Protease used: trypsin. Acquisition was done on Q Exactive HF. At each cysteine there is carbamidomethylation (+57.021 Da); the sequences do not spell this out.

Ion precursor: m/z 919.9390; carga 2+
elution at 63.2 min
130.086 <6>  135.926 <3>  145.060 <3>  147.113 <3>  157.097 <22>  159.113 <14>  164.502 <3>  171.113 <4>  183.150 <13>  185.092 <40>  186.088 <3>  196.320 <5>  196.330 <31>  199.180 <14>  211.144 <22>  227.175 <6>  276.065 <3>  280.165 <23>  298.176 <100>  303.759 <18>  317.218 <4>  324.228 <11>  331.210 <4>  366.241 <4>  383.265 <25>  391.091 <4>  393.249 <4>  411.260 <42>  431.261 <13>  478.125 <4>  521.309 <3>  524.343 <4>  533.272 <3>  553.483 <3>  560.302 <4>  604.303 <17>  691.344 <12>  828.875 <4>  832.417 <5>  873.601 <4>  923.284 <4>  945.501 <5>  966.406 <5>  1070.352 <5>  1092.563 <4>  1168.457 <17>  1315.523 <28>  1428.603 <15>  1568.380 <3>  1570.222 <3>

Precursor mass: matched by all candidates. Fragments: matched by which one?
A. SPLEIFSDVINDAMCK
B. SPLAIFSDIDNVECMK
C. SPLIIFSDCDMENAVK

It's C: SPLIIFSDCDMENAVK.

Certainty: 99%
Fragment assignments: 130.086 y1-NH3 | 147.113 y1 | 157.097 a2 | 171.113 internal AV | 183.150 internal PL-CO | 185.092 b2 | 186.088 internal NA | 199.180 internal LI-CO | 211.144 internal PL | 227.175 internal LI | 276.065 internal DC | 280.165 b3-H2O | 298.176 b3 | 317.218 y3 | 324.228 internal PLI | 383.265 a4 | 391.091 internal DCD | 393.249 b4-H2O | 411.260 b4 | 431.261 y4 | 478.125 internal SDCD | 524.343 b5 | 560.302 y5 | 691.344 y6 | 966.406 y8 | 1168.457 y10 | 1315.523 y11 | 1428.603 y12